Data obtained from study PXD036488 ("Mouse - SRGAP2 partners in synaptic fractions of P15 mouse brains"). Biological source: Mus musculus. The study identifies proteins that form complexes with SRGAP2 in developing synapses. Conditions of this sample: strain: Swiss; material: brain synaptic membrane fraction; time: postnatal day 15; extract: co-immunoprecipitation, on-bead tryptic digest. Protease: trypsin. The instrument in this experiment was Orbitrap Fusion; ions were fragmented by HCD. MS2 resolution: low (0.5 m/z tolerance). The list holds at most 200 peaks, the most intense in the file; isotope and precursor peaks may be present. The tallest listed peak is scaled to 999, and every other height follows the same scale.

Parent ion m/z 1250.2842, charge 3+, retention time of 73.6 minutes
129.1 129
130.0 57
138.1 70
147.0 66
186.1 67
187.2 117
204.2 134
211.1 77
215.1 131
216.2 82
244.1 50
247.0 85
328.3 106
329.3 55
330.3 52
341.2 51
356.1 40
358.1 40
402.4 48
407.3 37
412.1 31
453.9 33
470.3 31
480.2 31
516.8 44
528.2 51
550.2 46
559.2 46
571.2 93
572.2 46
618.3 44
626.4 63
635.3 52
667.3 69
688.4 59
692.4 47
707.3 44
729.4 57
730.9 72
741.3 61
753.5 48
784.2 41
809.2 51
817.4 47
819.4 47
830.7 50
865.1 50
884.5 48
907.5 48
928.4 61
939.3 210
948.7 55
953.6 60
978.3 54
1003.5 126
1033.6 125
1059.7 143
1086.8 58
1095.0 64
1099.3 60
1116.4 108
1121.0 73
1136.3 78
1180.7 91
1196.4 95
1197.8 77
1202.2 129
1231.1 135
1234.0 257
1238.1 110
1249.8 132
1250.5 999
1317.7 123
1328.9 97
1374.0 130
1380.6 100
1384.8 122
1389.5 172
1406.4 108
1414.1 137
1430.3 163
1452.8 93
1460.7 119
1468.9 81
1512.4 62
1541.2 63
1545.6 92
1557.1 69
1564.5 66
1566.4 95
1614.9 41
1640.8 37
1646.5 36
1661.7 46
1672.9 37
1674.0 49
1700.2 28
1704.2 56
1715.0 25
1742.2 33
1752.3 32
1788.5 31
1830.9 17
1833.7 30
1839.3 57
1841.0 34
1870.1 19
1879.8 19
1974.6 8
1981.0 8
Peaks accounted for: y1 at 147.0 | y11^2 at 516.8 | y15 at 1460.7 | y20^2 at 953.6 | y22^2 at 1059.7 | y23^2 at 1095.0 | y25^2 at 1202.2 | y28^2 at 1374.0 | y29^2 at 1430.3 | y32^2 at 1566.4 | y35^2 at 1752.3 | b2 at 247.0 | b5 at 618.3 | b9 at 1003.5 | b10 at 1116.4 | b16^2 at 865.1 | y1-H2O at 129.1 | b22-H2O^2 at 1136.3
Candidate: VFIEETGNLIETVDAPDSSATVPESDRATAAVGTGTK [90%]
Theoretical neutral mass: 3747.8327 Da; Intensity explained: 19%; Protein: RNA polymerase II-associated protein 3 (Rpap3, Q9D706); Taxon: Mus musculus; Order not shown by the fragments: V1-F2, I3-E5, T6-N8, E11-T12, V13-D14, S18-V22, P23-D26, R27-T36